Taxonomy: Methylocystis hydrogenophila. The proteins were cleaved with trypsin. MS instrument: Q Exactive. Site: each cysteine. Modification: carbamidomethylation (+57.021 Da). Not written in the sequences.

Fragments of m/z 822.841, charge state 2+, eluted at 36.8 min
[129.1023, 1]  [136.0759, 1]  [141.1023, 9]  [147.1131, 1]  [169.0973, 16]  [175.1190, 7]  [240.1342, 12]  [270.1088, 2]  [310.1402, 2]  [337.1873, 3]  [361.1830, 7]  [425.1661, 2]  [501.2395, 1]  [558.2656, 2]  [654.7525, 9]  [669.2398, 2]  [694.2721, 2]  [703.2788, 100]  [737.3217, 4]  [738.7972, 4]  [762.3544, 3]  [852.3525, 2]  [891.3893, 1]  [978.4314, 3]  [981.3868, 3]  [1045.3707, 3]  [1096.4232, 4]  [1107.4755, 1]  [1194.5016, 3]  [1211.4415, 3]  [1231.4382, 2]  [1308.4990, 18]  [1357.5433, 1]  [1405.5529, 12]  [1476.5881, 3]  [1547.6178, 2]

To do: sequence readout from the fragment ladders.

For precursor m/z 822.841 and charge 2+: neutral mass 1643.667 Da.

The y series goes from the C-terminus, and its starting value is water plus a proton (19.018):
y1 175.1190: +156.1012 = R
y? 361.1830: +186.0640 = maybe W, or A + D, or E + G; order not shown
y? 737.3217: +376.1387 = a stretch of undetermined residues
y? 852.3525: +115.0308 = D
y? 981.3868: +129.0343 = E
y? 1096.4232: +115.0364 = D
y? 1211.4415: +115.0183 = D
y? 1308.4990: +97.0575 = P
y? 1405.5529: +97.0539 = P
y? 1476.5881: +71.0352 = A
y? 1547.6178: +71.0297 = A
Intact peptide (MH+) less the final y ion: 97.06 = P

With a proton (1.007) as the starting point, the b ladder from the N-terminus reads:
b2 169.0973: +168.0900 = maybe A + P; order not shown
b3 240.1342: +71.0369 = A
b4 337.1873: +97.0531 = P

So far the sequence reads PAAPPDDED[376.1387 Da][186.0640 Da]R, with masses in place of the unread parts.

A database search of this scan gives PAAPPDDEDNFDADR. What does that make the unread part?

376.1387 = NFD (calculated 376.138)
186.0640 = AD (calculated 186.064)
Calculated mass 1643.670 Da; observed 1643.667 Da.

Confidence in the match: 99%
Assigned peaks: 141.10 a2+, 169.10 b2+, 175.12 y1+, 240.13 b3+, 310.14 int(PPD), 337.19 b4+, 361.18 y3+, 425.17 int(PPDD), 654.75 y11++, 669.24 int(PPDDED), 694.27 y12-H2O++, 703.28 y12++, 737.32 y6+, 738.80 y13++, 852.35 y7+, 981.39 y8+, 1096.42 y9+, 1211.44 y10+, 1308.50 y11+, 1405.55 y12+, 1476.59 y13+, 1547.62 y14+